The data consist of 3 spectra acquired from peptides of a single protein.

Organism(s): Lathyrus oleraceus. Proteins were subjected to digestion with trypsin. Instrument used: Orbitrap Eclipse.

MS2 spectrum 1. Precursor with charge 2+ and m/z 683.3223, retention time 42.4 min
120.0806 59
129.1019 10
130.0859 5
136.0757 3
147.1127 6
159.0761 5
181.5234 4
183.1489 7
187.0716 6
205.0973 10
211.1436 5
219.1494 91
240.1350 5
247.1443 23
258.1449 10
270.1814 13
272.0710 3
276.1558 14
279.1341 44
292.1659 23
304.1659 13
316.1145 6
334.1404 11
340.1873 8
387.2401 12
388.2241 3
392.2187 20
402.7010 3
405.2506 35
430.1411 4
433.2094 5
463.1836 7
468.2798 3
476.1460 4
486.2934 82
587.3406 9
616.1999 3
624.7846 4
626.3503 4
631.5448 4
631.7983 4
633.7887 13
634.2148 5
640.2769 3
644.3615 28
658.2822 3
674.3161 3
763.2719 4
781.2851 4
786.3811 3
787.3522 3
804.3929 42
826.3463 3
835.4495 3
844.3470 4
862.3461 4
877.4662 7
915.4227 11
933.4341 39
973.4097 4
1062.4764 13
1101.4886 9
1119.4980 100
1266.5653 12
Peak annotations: 147.11: y1 +K; 276.16: y2 +E; 486.29: y4 +PI; 587.34: y5 +T; 644.36: y6 +G; 804.39: y7 +C[+57.0215]; 402.70: y7++; 933.43: y8 +E; 1062.48: y9 +E; 1119.50: y10 +G; 1266.57: y11 +F; 633.79: y11++; 247.14: b2 +VF; 304.17: b3 +G; 433.21: b4 +E; 129.10: y1-H2O; 130.09: y1-NH3; 258.14: y2-H2O; 468.28: y4-H2O; 626.35: y6-H2O; 786.38: y7-H2O; 915.42: y8-H2O; 1101.49: y10-H2O; 624.78: y11-H2O++; 862.35: b8-H2O; 219.15: a2; 674.32: prec-H2O++; 159.08: internal GT; 183.15: internal PI-CO; 187.07: internal GE; 205.10: internal FG; 211.14: internal PI; 316.11: internal GEE; 334.14: internal FGE; 340.19: internal PIE; 463.18: internal FGEE; 476.15: internal GEEC[+57.0215]; 120.08: imm. F
Leading candidate: VFGEEC[+57.0215]GTPIEK (0.99)

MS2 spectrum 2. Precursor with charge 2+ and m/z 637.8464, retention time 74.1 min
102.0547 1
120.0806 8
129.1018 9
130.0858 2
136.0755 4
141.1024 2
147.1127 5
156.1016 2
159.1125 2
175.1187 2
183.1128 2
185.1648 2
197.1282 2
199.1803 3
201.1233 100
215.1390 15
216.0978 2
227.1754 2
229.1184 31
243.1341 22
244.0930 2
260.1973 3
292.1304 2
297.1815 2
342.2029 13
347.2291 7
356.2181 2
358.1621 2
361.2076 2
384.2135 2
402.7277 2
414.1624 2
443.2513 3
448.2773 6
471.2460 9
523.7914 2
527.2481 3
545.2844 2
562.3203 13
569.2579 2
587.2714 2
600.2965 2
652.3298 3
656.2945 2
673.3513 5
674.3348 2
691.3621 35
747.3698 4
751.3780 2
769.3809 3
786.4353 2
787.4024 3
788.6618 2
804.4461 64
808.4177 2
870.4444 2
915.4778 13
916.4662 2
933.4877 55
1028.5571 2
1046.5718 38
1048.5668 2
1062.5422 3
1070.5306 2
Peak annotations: 147.11: y1 +K; 260.20: y2 +L; 347.23: y3 +S; 448.28: y4 +T; 562.32: y5 +N; 691.36: y6 +E; 804.45: y7 +I; 402.73: y7++; 933.49: y8 +E; 1046.57: y9 +L; 523.79: y9++; 229.12: b2 +DI; 342.20: b3 +L; 471.25: b4 +E; 129.10: y1-H2O; 130.09: y1-NH3; 673.35: y6-H2O; 674.33: y6-NH3; 786.44: y7-H2O; 915.48: y8-H2O; 916.47: y8-NH3; 1028.56: y9-H2O; 201.12: a2; 443.25: a4; 199.18: internal IL-CO; 215.14: internal LE-CO; 216.10: internal NT; 227.18: internal IL; 243.13: internal LE; 244.09: internal EN; 356.22: internal ILE; 102.05: imm. E
Leading candidate: DILEIENTSLK (0.99)

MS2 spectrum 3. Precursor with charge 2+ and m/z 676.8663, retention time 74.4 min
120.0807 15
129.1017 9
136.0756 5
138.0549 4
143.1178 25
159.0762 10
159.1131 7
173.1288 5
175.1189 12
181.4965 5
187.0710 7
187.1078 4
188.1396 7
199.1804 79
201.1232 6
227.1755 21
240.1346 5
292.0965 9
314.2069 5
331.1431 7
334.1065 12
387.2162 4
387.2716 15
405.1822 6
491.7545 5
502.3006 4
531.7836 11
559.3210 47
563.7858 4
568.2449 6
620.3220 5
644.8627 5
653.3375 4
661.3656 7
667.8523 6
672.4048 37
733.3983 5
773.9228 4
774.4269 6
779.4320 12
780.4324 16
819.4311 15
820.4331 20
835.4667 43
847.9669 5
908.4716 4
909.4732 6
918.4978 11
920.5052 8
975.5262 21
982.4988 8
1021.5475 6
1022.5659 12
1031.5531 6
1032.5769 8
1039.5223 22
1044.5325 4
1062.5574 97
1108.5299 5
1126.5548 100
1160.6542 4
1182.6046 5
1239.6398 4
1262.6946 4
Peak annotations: 175.12: y1 +R; 387.27: y3 +IV; 502.30: y4 +D; 559.32: y5 +G; 672.40: y6 +L; 835.47: y7 +Y; 982.50: y8 +M[+15.9949]; 491.75: y8++; 1039.52: y9 +G; 1126.55: y10 +S; 563.79: y10++; 1239.64: y11 +I; 620.32: y11++; 227.18: b2 +II; 314.21: b3 +S; 918.50: y8-CH4SO; 975.53: y9-CH4SO; 1062.56: y10-CH4SO; 531.78: y10-CH4SO++; 199.18: a2; 644.86: prec-CH4SO++; 173.13: internal IS-CO; 201.12: internal IS; 292.10: internal SGM[+15.9949]; 405.18: internal ISGM[+15.9949]; 136.08: imm. Y
Leading candidate: IISGM[+15.9949]YLGDIVR (0.98)

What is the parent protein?
Phosphotransferase (KIW84_011206, A0A9D4YPW2, Pisum sativum).

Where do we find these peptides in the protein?
VFGEECGTPIEK (41-52), IISGMYLGDIVR (315-326), DILEIENTSLK (378-388).

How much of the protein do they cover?
35/496 residues (7%).